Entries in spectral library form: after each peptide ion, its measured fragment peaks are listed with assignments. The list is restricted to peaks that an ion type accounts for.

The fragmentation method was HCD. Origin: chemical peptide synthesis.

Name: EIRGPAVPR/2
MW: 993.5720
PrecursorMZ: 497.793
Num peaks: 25
112.087 15 imm(R-NH3)
158.092 10 y1-NH3
175.119 37 y1
197.128 23 internal-VP
215.139 43 a2
225.123 8 b2-H2O
226.119 6 internal-GPA
255.145 59 y2-NH3
270.167 6 y5^2+
272.171 36 y2
368.216 17 y7-NH3^2+
371.240 12 y3
376.730 9 y7^2+
399.235 16 b3
433.272 100 y8^2+
442.278 9 y4
488.788 44 parent-H2O^2+
539.330 27 y5
596.351 89 y6
606.336 6 b6-H2O
624.347 33 b6
695.420 52 a7
723.415 41 b7
735.425 33 y7-NH3
820.467 5 b8
Estimated confidence: very strong, 99%

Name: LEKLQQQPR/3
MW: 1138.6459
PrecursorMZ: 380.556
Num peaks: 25
175.119 11 y1
215.139 30 a2
240.134 51 internal-EK-H2O
243.134 10 b2
255.145 8 y2-NH3
258.145 7 internal-EK
272.172 68 y2
320.168 4 y5-NH3^2+
353.219 15 b3-H2O
371.228 15 b3
374.881 7 parent-NH3^3+
382.219 4 y3-H2O
383.203 6 y3-NH3
400.230 34 y3
440.754 20 y7-NH3^2+
449.267 81 y7^2+
504.783 69 y8-H2O^2+
511.262 11 y4-NH3
513.788 100 y8^2+
528.289 50 y4
612.372 4 b5
639.322 19 y5-NH3
656.348 54 y5
752.411 16 y6-NH3
769.431 75 y6
Estimated confidence: very strong, 99%

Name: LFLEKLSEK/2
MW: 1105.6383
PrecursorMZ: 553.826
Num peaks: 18
120.081 41 imm(F)
129.102 41 y1-H2O
130.087 11 y1-NH3
147.113 24 y1
233.165 93 a2
258.145 7 y2-H2O
261.160 53 b2
363.187 12 y3
374.246 6 b3
423.750 29 y7^2+
476.271 15 y4
497.286 50 y8^2+
604.365 22 y5
715.402 8 y6-H2O
733.410 42 y6
828.484 7 y7-H2O
846.493 100 y7
993.567 24 y8
Estimated confidence: very strong, 99%